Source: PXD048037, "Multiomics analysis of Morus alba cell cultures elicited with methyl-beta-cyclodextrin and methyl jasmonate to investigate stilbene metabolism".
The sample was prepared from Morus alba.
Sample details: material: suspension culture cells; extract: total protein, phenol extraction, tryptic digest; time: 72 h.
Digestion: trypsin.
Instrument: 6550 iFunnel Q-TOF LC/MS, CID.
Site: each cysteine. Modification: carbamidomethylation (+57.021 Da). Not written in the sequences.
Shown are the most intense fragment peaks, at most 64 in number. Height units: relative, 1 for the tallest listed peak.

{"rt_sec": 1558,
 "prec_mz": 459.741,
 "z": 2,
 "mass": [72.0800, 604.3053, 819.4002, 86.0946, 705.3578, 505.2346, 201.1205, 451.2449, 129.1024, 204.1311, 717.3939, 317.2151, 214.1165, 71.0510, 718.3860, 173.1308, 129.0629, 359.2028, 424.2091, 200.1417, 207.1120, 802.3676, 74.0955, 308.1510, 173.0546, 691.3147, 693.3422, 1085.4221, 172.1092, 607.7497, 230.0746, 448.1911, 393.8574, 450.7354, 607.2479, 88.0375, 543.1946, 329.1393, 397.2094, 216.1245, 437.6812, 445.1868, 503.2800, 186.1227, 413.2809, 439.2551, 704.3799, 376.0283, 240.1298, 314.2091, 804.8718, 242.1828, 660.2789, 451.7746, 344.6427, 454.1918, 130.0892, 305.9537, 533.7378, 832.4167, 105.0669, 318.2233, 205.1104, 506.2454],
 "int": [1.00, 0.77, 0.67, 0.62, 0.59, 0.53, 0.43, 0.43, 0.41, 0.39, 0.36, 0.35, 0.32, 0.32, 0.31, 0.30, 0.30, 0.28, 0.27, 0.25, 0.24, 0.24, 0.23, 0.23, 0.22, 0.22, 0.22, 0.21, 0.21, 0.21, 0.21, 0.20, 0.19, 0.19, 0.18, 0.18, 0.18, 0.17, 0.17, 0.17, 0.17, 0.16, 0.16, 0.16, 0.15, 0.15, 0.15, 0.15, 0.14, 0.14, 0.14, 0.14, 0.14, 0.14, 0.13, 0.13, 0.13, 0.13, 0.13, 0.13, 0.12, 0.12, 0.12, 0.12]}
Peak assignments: V immonium (72.0800), L/I immonium (86.0946), D immonium (88.0375), y1-H2O+ (129.1024), a2+ (186.1227), b2+ (214.1165), y2-H2O+ (242.1828), y3+ (317.2151), b3+ (329.1393), b4-H2O+ (424.2091), parent-H2O++ (450.7354), y6+ (705.3578), y7-NH3+ (802.3676), y7+ (819.4002)
Plausible peptides: {"VNDLCGIK": "95%"}
Elemental formula: C38H67N11O13S | Monoisotopic mass: 917.4641 Da | Share of listed intensity explained: 33% | Backbone bonds with an ion: 4 of 7 | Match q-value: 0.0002 | From protein: 26S protease regulatory subunit 7 (L484_017980, W9R261) | Protein positions: 52-59 | Residues whose order the peaks leave open: L4-C5, G6-K8